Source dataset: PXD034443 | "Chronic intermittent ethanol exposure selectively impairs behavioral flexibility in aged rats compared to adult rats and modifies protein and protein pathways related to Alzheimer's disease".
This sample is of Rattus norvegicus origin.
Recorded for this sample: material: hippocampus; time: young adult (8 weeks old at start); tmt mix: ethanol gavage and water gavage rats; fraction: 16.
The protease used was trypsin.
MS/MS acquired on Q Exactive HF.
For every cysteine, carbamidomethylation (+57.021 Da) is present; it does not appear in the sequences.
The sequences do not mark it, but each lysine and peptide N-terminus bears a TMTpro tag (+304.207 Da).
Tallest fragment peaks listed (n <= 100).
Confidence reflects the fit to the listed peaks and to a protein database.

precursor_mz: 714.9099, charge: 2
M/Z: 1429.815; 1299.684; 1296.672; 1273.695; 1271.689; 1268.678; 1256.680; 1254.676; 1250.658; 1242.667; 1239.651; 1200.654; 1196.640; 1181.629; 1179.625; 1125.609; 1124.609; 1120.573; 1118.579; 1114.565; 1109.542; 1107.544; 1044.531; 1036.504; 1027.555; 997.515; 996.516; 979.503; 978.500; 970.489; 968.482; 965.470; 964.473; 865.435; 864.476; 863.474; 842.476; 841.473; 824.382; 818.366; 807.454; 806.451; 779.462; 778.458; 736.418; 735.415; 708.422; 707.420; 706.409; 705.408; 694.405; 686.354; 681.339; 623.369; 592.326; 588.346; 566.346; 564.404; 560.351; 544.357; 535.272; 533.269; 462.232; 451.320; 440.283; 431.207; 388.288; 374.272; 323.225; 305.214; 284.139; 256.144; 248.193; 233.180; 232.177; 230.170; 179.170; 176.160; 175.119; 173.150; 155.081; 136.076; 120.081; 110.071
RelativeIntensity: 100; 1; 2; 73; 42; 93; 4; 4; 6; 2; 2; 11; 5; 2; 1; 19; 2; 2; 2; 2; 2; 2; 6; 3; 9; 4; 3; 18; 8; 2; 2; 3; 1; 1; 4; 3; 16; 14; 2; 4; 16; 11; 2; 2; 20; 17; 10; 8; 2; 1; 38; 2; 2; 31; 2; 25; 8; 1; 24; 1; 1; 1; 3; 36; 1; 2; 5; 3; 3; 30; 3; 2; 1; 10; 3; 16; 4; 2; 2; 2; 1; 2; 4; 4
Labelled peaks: 451.320: y1 +K, 566.346: y2 +D, 623.369: y3 +G, 694.405: y4 +A, 841.473: y5 +F, 1027.555: y6 +W, 588.346: b2 +PW, 735.415: b3 +F, 806.451: b4 +A, 863.474: b5 +G, 978.500: b6 +D, 374.272: a1, 560.351: a2, 707.420: a3, 778.458: a4, 120.081: immonium F, 305.214: whole tag
Peptide matches:
1. PWFAGDK (confident, 99%)
Molecular formula: C56[13C]14H103N11[15N]4O16 | Calculated mass: 1427.8058 Da | Precursor error: -0.4 ppm | Bond coverage: 6 of 6 | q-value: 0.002 | Specificity: one end was not made by the enzyme | Order not shown by the fragments: none